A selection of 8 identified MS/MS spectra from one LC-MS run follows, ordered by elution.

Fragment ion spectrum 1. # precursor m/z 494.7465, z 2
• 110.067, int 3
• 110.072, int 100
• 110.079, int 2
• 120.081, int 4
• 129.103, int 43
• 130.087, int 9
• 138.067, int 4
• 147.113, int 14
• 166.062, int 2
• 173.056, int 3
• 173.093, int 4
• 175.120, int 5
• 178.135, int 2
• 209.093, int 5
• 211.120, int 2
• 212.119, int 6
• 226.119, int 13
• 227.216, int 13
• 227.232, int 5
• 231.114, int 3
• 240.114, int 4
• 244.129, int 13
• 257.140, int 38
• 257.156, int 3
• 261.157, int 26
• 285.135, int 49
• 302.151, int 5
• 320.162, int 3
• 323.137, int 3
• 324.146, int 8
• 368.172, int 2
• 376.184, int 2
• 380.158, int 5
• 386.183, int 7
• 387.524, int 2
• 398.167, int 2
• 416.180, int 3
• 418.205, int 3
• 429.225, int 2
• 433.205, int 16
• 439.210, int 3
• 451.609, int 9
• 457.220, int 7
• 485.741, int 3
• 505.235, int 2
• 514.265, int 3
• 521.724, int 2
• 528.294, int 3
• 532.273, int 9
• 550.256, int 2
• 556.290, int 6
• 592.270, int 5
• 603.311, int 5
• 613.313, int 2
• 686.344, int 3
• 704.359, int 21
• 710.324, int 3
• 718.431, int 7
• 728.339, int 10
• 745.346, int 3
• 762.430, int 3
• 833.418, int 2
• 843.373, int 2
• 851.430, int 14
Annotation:
- 147.113: y1
- 261.157: y2
- 376.184: y3
- 433.205: y4
- 532.273: y5
- 603.311: y6
- 704.359: y7
- 851.430: y8
- 285.135: b2
- 386.183: b3
- 457.220: b4
- 556.290: b5
- 613.313: b6
- 728.339: b7
- 129.103: y1-H2O
- 130.087: y1-NH3
- 244.129: y2-NH3
- 416.180: y4-NH3
- 514.265: y5-H2O
- 686.344: y7-H2O
- 833.418: y8-H2O
- 368.172: b3-H2O
- 439.210: b4-H2O
- 710.324: b7-H2O
- 257.140: a2
- 429.225: a4
- 528.294: a5
- 485.741: p-H2O++
- 173.056: internal GD
- 173.093: internal TA
- 302.151: internal FTA-H2O
- 320.162: internal FTA
- 110.072: imm H
- 120.081: imm F
Suggested sequence: HFTAVGDNK
How sure: 99%

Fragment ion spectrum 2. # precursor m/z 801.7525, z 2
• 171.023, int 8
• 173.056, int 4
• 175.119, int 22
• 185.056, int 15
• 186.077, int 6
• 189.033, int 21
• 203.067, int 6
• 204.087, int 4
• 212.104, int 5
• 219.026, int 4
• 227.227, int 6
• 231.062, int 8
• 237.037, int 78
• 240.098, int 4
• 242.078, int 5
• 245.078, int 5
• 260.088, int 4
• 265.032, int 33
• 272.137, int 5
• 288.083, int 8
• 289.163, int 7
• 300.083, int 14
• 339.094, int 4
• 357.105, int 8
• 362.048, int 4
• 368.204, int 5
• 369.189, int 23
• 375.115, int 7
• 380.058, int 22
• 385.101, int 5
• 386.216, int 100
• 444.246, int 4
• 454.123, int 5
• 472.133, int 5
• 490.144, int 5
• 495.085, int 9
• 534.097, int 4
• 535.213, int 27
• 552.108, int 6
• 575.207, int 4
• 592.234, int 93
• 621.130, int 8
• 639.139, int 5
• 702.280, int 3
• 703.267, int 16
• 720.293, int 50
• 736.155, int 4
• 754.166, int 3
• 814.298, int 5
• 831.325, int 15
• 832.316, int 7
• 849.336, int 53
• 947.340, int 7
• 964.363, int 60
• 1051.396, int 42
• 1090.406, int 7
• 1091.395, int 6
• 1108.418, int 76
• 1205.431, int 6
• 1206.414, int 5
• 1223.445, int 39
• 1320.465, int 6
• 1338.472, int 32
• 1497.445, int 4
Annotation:
- 175.119: y1
- 289.163: y2
- 386.216: y3
- 535.213: y4
- 592.234: y5
- 720.293: y6
- 849.336: y7
- 964.363: y8
- 1051.396: y9
- 1108.418: y10
- 1223.445: y11
- 1338.472: y12
- 265.032: b2
- 380.058: b3
- 495.085: b4
- 552.108: b5
- 639.139: b6
- 754.166: b7
- 272.137: y2-NH3
- 368.204: y3-H2O
- 369.189: y3-NH3
- 575.207: y5-NH3
- 703.267: y6-NH3
- 831.325: y7-H2O
- 832.316: y7-NH3
- 947.340: y8-NH3
- 1090.406: y10-H2O
- 1091.395: y10-NH3
- 1205.431: y11-H2O
- 1206.414: y11-NH3
- 1320.465: y12-H2O
- 362.048: b3-H2O
- 534.097: b5-H2O
- 621.130: b6-H2O
- 736.155: b7-H2O
- 237.037: a2
- 173.056: internal DG
- 185.056: internal SD-H2O
- 203.067: internal SD
- 212.104: internal PN
- 231.062: internal DD
- 242.078: internal DGS-H2O
- 245.078: internal DE
- 260.088: internal DGS
- 288.083: internal DDG
- 375.115: internal DDGS
Suggested sequence: DC[+45.9877]DDGSDEQGC[+45.9877]PNR
How sure: 90%

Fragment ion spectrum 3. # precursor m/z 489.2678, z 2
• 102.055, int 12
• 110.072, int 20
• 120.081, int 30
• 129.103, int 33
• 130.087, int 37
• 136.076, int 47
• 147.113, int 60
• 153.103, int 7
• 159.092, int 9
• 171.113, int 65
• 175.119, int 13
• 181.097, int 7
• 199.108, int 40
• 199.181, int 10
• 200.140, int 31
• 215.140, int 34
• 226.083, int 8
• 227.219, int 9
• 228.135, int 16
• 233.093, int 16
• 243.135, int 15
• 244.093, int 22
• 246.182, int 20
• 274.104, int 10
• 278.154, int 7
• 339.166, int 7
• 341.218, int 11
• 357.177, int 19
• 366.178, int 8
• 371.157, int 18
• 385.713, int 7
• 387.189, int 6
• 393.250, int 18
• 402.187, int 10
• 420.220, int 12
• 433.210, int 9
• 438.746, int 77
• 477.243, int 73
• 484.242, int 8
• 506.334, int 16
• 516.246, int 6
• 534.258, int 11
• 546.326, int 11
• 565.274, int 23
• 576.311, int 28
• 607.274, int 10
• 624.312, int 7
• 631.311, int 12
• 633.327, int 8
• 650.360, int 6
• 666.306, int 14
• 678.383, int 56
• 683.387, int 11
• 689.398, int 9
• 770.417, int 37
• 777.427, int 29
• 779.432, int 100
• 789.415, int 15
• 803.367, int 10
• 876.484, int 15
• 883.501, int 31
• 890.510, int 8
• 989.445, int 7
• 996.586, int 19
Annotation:
- 147.113: y1
- 246.182: y2
- 393.250: y3
- 506.334: y4
- 678.383: y6
- 779.432: y7
- 876.484: y8
- 438.746: y8++
- 199.108: b2
- 357.177: b4
- 129.103: y1-H2O
- 130.087: y1-NH3
- 181.097: b2-H2O
- 339.166: b4-H2O
- 171.113: a2
- 274.104: internal TGD
- 371.157: internal PTGD
- 387.189: internal TGDL
- 433.210: internal GDLF
- 484.242: internal PTGDL
- 631.311: internal PTGDLF
- 120.081: imm F
Suggested sequence: TPTGDLFVK
How sure: 99%
Likely co-fragmented peptide: IENLLISHQGTIK (3+), giving b2 243.135, y5 546.326, y6 683.387, y7 770.417, y8 883.501, y9 996.586

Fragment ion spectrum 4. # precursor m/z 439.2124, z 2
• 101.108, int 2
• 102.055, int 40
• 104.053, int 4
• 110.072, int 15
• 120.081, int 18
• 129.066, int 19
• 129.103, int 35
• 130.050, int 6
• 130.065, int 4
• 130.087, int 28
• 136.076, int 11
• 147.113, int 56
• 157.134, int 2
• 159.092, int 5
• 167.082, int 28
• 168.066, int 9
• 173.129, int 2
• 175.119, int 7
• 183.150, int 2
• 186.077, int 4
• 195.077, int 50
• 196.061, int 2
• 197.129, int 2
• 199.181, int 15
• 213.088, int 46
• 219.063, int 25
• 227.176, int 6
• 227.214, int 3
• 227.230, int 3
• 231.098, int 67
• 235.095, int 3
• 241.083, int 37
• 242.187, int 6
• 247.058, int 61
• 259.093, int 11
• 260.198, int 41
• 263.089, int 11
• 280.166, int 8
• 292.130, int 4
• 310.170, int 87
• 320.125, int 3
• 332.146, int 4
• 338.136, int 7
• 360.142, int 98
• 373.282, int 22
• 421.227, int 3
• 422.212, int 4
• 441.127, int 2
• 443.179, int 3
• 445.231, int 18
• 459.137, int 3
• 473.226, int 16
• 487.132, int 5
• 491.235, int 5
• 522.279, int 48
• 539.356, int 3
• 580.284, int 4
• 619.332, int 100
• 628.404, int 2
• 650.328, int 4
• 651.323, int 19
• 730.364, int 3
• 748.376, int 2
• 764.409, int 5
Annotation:
- 147.113: y1
- 260.198: y2
- 373.282: y3
- 522.279: y4
- 619.332: y5
- 310.170: y5++
- 748.376: y6
- 259.093: b2
- 129.103: y1-H2O
- 130.087: y1-NH3
- 242.187: y2-H2O
- 730.364: y6-H2O
- 241.083: b2-H2O
- 338.136: b3-H2O
- 487.132: b4-H2O
- 102.055: a1
- 231.098: a2
- 199.181: internal LL-CO
- 219.063: internal PC[+45.9877]-CO
- 227.176: internal LL
- 235.095: internal C[+45.9877]L-CO
- 247.058: internal PC[+45.9877]
- 263.089: internal C[+45.9877]L
- 360.142: internal PC[+45.9877]L
- 473.226: internal PC[+45.9877]LL
- 101.108: imm K
Suggested sequence: EEPC[+45.9877]LLK
How sure: 90%

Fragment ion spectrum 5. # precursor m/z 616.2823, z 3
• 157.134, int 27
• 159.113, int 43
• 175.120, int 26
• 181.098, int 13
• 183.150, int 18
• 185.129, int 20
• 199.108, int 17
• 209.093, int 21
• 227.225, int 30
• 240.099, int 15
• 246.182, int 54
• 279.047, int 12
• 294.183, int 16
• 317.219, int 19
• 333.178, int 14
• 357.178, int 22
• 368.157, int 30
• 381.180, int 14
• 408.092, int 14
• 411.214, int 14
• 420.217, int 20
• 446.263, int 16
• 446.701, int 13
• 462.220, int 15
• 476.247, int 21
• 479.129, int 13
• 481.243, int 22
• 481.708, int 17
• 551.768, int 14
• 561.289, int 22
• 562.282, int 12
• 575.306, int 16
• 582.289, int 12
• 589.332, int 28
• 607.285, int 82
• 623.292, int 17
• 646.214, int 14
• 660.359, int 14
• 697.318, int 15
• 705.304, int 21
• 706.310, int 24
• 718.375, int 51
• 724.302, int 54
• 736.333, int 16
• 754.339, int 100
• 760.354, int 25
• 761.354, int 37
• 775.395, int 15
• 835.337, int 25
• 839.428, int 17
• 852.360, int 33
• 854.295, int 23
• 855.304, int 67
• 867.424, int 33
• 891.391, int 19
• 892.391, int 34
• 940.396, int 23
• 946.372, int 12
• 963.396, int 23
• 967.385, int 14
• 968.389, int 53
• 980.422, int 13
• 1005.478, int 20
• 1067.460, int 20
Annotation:
- 246.182: y2
- 317.219: y3
- 159.113: y3++
- 446.263: y4
- 575.306: y5
- 724.302: y6
- 852.360: y7
- 980.422: y8
- 368.157: b3
- 481.243: b4
- 582.289: b5
- 697.318: b6
- 754.339: b7
- 867.424: b8
- 835.337: y7-NH3
- 963.396: y8-NH3
- 481.708: y8-H2O++
- 736.333: b7-H2O
- 839.428: a8
- 408.092: internal C[+45.9877]EE
- 479.129: internal C[+45.9877]EEA
Suggested sequence: TEHLTDGLQQC[+45.9877]EEAVK
How sure: 90%

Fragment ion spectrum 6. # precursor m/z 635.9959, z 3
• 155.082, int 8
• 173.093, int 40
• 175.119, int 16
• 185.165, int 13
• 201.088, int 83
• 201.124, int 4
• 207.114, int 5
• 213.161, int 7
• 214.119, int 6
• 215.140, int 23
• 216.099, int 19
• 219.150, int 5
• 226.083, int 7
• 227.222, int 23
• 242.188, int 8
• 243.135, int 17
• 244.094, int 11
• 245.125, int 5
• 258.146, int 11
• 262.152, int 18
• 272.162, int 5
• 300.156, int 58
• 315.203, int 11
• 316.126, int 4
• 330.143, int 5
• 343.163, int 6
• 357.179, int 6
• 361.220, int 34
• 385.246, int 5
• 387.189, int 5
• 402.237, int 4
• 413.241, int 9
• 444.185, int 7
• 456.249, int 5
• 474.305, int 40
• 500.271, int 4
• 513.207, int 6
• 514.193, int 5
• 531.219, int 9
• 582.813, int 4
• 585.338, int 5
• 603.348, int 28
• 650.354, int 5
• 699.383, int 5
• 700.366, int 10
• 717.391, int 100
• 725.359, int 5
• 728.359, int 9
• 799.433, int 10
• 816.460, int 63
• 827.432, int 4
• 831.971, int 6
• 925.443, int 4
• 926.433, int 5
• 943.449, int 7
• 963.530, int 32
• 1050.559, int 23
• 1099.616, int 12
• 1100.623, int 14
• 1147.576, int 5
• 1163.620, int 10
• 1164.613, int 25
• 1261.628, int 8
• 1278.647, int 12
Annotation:
- 175.119: y1
- 262.152: y2
- 361.220: y3
- 474.305: y4
- 603.348: y5
- 717.391: y6
- 816.460: y7
- 963.530: y8
- 1050.559: y9
- 1164.613: y10
- 1278.647: y11
- 201.088: b2
- 300.156: b3
- 413.241: b4
- 500.271: b5
- 943.449: b9
- 245.125: y2-NH3
- 585.338: y5-H2O
- 699.383: y6-H2O
- 700.366: y6-NH3
- 799.433: y7-NH3
- 1147.576: y10-NH3
- 1261.628: y11-NH3
- 925.443: b9-H2O
- 173.093: a2
- 272.162: a3
- 385.246: a4
- 185.165: internal VI-CO
- 201.124: internal IS
- 213.161: internal VI
- 214.119: internal VN
- 216.099: internal SQ
- 226.083: internal NE-H2O
- 244.094: internal NE
- 316.126: internal NNS
- 330.143: internal SQN
- 343.163: internal VNE
- 357.179: internal NEI
- 444.185: internal SQNN
- 456.249: internal VNEI
Suggested sequence: AEVISQNNSFVNEIVSR
How sure: 99%
Likely co-fragmented peptide: IETGVLKPGM(ox)VLTFSPAK (3+), giving b2 243.135, y3 315.203, y4 402.237, y6 650.354, y11 1163.620

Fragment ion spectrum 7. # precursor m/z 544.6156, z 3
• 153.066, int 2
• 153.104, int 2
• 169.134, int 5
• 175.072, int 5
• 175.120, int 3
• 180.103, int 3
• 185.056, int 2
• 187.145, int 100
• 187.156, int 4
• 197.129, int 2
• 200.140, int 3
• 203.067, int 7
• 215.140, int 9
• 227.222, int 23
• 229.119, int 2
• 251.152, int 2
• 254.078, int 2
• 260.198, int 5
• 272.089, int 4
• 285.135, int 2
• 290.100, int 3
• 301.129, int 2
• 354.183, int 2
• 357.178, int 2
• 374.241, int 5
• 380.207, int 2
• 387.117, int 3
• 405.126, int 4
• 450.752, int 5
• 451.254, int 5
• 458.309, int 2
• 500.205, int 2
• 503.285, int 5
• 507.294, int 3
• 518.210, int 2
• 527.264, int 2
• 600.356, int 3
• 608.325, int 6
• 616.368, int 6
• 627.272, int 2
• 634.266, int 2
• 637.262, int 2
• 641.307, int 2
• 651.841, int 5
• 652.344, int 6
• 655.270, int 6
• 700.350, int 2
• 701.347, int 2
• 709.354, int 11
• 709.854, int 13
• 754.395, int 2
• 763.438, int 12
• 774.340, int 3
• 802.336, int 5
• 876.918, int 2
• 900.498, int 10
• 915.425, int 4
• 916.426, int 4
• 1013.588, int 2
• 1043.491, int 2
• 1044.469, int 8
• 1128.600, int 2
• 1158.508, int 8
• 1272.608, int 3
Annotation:
- 260.198: y2
- 374.241: y3
- 503.285: y4
- 616.368: y5
- 763.438: y6
- 900.498: y7
- 450.752: y7++
- 1013.588: y8
- 507.294: y8++
- 1128.600: y9
- 608.325: y10++
- 651.841: y11++
- 709.354: y12++
- 215.140: b2
- 700.350: y12-H2O++
- 197.129: b2-H2O
- 187.145: a2
- 175.072: internal SS
- 185.056: internal DS-H2O
- 203.067: internal DS
- 229.119: internal ID
- 251.152: internal LH
- 272.089: internal DSS-H2O
- 285.135: internal HF
- 290.100: internal DSS
- 357.178: internal LEN
- 405.126: internal DSSD
- 527.264: internal HFLE
- 451.254: y7++ 13C
- 652.344: y11++ 13C
- 709.854: y12++ 13C
Suggested sequence: TIDSSDLHFLENIK
How sure: 99%

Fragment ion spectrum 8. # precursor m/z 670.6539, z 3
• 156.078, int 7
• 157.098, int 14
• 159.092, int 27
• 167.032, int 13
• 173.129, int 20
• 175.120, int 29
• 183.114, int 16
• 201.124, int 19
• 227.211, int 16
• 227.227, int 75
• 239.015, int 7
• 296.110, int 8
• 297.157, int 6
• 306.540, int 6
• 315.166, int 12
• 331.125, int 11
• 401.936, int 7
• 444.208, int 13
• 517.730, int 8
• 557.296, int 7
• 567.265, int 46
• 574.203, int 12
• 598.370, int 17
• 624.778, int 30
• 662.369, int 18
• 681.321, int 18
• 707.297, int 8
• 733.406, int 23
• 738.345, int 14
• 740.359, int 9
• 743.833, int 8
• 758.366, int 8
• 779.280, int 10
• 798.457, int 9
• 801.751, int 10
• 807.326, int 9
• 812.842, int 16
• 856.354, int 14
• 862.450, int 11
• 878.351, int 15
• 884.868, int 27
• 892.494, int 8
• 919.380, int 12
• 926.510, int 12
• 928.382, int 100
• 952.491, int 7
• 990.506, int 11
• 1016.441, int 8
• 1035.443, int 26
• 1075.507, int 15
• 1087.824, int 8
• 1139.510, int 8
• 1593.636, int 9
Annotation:
- 175.120: y1
- 662.369: y6
- 733.406: y7
- 862.450: y8
- 990.506: y9
- 1139.510: y10
- 201.124: b2
- 444.208: b5
- 557.296: b6
- 758.366: b8
- 598.370: y6-CH4SO
- 926.510: y9-CH4SO
- 1075.507: y10-CH4SO
- 183.114: b2-H2O
- 740.359: b8-H2O
- 173.129: a2
- 297.157: internal INS-H2O
- 315.166: internal INS
- 331.125: internal SGAD
Suggested sequence: ISGADINSIC[+45.9877]QEAGM[+15.9949]LAVR
How sure: 90%

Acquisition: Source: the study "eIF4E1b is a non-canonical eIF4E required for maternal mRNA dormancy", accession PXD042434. The sample is from Danio rerio. Cleaved with trypsin. Frag. method: HCD.